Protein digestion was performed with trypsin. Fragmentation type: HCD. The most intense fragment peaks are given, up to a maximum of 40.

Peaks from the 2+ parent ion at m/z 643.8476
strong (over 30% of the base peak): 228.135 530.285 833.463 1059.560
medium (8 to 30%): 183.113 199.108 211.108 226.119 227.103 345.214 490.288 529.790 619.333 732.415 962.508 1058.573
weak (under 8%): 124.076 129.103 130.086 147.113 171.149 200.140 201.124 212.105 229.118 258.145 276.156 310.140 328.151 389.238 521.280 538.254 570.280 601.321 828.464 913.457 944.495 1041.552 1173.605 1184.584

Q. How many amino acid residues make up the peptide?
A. 11 residues in total.

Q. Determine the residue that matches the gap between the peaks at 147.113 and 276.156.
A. Gap 129.043: glutamate (E), residue mass 129.043.

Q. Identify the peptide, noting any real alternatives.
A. INPQ[Deamidated]TLETLEK
Est. probability: 0.99

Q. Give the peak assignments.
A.
- 129.103: y1-H2O+
- 130.086: y1-NH3+
- 147.113: y1+
- 199.108: int(PQ[Deamidated]-CO)
- 200.140: a2+
- 211.108: b2-NH3+
- 212.105: int(NP)
- 227.103: int(PQ[Deamidated])
- 228.135: b2+
- 258.145: y2-H2O+
- 276.156: y2+
- 310.140: int(PQ[Deamidated]T-H2O)
- 328.151: int(PQ[Deamidated]T)
- 389.238: y3+
- 490.288: y4+
- 521.280: y9-H2O++
- 530.285: y9++
- 538.254: b5-NH3+
- 570.280: int(PQ[Deamidated]TLE)
- 601.321: y5-H2O+
- 619.333: y5+
- 732.415: y6+
- 833.463: y7+
- 944.495: y8-H2O+
- 962.508: y8+
- 1041.552: y9-H2O+
- 1059.560: y9+
- 1173.605: y10+

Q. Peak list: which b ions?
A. b2.